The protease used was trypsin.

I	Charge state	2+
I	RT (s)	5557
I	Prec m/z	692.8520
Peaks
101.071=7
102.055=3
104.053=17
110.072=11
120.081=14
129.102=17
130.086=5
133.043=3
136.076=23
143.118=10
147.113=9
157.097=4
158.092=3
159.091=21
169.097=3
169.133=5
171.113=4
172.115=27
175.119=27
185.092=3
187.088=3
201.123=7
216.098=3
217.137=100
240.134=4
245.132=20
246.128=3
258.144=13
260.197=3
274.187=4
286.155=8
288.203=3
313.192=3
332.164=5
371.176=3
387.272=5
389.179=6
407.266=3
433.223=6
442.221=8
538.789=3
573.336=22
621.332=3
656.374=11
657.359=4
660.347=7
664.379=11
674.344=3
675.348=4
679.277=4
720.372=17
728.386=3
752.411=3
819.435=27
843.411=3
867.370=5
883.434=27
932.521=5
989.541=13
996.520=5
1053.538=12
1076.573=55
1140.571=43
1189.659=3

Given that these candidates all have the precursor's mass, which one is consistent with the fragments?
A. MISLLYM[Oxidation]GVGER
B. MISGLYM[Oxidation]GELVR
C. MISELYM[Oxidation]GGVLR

The peptide is MISGLYM[Oxidation]GELVR (B).

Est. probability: 0.99
Peak identities:
  175.119 y1 +R
  274.187 y2 +V
  387.272 y3 +L
  573.336 y5 +GE
  720.372 y6 +M[Oxidation]
  883.434 y7 +Y
  442.221 y7^2
  996.520 y8 +L
  1053.538 y9 +G
  1140.571 y10 +S
  245.132 b2 +MI
  332.164 b3 +S
  158.092 y1-NH3
  656.374 y6-CH4SO
  819.435 y7-CH4SO
  932.521 y8-CH4SO
  989.541 y9-CH4SO
  1076.573 y10-CH4SO
  1189.659 y11-CH4SO
  371.176 b4-H2O
  217.137 a2
  143.118 internal GL-CO
  171.113 internal GL
  201.123 internal IS
  240.134 internal ISG-H2O
  258.144 internal ISG
  102.055 imm. E
  104.053 imm. M
  136.076 imm. Y